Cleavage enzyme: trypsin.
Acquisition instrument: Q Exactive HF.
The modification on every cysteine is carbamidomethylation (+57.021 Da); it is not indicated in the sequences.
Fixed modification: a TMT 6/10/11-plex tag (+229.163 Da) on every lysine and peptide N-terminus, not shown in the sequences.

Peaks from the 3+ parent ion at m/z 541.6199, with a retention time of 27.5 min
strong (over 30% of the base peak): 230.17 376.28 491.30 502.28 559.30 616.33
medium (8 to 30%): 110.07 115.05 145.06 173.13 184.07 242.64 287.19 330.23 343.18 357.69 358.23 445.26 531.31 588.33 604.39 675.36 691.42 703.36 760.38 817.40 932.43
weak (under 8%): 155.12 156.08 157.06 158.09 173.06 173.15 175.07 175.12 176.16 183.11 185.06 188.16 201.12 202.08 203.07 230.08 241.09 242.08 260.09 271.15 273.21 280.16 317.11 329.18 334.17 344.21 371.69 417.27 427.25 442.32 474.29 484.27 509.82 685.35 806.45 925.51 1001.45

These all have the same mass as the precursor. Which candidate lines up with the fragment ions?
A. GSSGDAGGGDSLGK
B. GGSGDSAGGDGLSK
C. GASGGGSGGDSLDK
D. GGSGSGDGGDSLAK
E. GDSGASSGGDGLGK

C, GASGGGSGGDSLDK. Matches (b and y ions) = 2 for A, 3 for B, 15 for C, 3 for D and 2 for E.

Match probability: 0.99
Annotation:
mz,ion
491.30,y2+
376.28,y1+
230.17,whole tag
616.33,b6+
502.28,b4+
559.30,b5+
445.26,b3+
604.39,y3+
675.36,a7+
173.13,internal SL-CO
703.36,b7+
358.23,b2+
932.43,b10+
588.33,a6+
691.42,y4+
115.05,internal GG
184.07,internal SGG-H2O
287.19,b1+
760.38,b8+
330.23,a2+
531.31,a5+
817.40,b9+
145.06,internal SG
1001.45,b11-H2O+
203.07,internal DS
202.08,internal SGG
417.27,a3+
230.08,internal GGD
427.25,b3-H2O+
317.11,internal SGGD
484.27,b4-H2O+
242.08,internal GDS-H2O
685.35,b7-H2O+
173.06,internal GD
474.29,a4+
201.12,internal SL
185.06,internal DS-H2O
260.09,internal GDS
183.11,internal SL-H2O
806.45,y5+
175.07,internal DS-CO